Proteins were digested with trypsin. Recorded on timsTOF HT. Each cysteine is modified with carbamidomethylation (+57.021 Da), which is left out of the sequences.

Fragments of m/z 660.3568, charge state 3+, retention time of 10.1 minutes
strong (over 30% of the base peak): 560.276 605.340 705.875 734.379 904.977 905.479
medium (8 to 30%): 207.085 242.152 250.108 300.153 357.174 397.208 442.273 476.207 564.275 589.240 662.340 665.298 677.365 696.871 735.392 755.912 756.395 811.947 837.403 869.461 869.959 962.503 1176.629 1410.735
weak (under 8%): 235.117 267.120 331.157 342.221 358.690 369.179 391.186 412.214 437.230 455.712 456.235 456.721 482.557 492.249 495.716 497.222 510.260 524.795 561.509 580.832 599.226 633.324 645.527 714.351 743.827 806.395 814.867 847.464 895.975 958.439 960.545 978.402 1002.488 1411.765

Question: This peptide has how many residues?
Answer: Residue count: 18.

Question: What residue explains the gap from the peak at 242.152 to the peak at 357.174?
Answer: Observed difference: 115.022. Matching residue: aspartate (D). Residue mass: 115.027.

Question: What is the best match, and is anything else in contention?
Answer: GIADLVPHSELIEYVAPR
Probability: 99%
Could also be: nothing close

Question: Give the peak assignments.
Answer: y4 (442.273); y5 (605.340); y6 (734.379); y7 (847.464); y8 (960.545); y10 (1176.629); y12 (1410.735); y12++ (705.875); y14++ (811.947); y15++ (869.461); y16++ (904.977); b3 (242.152); b4 (357.174); b10++ (510.260); y6-H2O++ (358.690); y12-H2O++ (696.871); y16-H2O++ (895.975); PH internal (235.117); IAD internal (300.153); PHSEL internal (564.275); PHSELI internal (677.365); y15++ iso1 (869.959); y16++ iso1 (905.479)

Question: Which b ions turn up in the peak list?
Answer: b3, b4 and b10.

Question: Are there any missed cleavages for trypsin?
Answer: No site was missed.

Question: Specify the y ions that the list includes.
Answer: y4, y5, y6, y7, y8, y10, y12, y14, y15 and y16.